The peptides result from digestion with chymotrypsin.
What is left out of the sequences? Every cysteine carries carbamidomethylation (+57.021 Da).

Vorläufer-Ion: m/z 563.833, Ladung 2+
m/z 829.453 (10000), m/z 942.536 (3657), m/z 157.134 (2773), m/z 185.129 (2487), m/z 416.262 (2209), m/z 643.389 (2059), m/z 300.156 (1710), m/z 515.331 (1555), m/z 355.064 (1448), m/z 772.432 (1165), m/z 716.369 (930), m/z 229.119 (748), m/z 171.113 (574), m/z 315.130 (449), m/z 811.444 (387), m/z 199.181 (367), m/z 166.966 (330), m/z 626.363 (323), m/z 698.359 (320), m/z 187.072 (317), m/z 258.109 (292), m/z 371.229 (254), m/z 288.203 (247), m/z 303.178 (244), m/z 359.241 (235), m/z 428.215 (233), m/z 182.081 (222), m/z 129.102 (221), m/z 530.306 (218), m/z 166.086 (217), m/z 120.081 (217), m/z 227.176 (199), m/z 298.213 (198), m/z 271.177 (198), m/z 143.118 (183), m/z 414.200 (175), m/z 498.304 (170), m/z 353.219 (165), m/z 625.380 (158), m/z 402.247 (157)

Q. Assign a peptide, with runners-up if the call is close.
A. ALIGEQVGARL (secure)

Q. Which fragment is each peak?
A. 288.20 [y(2)+], 359.24 [y(3)+], 416.26 [y(4)+], 515.33 [y(5)+], 643.39 [y(6)+], 772.43 [y(7)+], 829.45 [y(8)+], 942.54 [y(9)+], 185.13 [b(2)+], 298.21 [b(3)+], 271.18 [y(2)-NH3+], 498.30 [y(5)-NH3+], 626.36 [y(6)-NH3+], 811.44 [y(8)-H2O+], 157.13 [a(2)+], 143.12 [internal-IG-CO], 171.11 [internal-IG], 187.07 [internal-GE], 199.18 [internal-LI-CO], 227.18 [internal-LI], 258.11 [internal-EQ], 300.16 [internal-IGE], 315.13 [internal-GEQ], 414.20 [internal-GEQV], 428.22 [internal-IGEQ]

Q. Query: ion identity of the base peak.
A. m/z 829.453 is identified as y(8)+, representing the last 8 residues (GEQVGARL), charge 1+.

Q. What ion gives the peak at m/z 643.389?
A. Identity of m/z 643.389: y(6)+ - the last 6 residues (QVGARL), charge 1+.

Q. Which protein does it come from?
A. Nucleolar protein 56 (nol-56, Q21276), residues 304 to 314.